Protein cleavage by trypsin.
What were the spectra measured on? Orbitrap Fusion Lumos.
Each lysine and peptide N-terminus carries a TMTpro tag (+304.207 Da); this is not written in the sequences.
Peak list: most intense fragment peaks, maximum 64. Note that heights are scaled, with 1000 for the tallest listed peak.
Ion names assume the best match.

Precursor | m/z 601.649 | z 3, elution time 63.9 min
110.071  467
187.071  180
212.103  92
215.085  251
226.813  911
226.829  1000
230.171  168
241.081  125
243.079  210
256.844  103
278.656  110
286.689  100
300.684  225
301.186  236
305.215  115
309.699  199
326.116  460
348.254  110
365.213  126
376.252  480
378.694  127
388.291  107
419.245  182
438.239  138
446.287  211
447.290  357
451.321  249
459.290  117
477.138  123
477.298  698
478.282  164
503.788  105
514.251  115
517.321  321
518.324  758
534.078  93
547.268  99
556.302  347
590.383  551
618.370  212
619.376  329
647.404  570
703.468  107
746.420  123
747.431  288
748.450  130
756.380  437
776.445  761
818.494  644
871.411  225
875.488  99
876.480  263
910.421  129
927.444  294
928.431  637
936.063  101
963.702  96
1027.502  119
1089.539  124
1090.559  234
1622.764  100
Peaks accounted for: 110.071 is immonium H, 278.656 is y4(2+), 305.215 is whole tag, 348.254 is a1, 376.252 is b1, 378.694 is y6(2+), 419.245 is y3, 459.290 is b2-H2O, 477.298 is b2, 514.251 is y9(2+), 556.302 is y4, 590.383 is b3, 647.404 is b4, 748.450 is a5, 756.380 is y6, 776.445 is b5, 871.411 is y7, 910.421 is y8-H2O, 928.431 is y8, 1027.502 is y9
Plausible peptides: {"ATLGEVGN[Deamidated]AEHMLR": "99%"}
Explained intensity: 39%; Bonds covered: 10 of 13; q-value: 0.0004; Precursor neutral mass: 1801.925 Da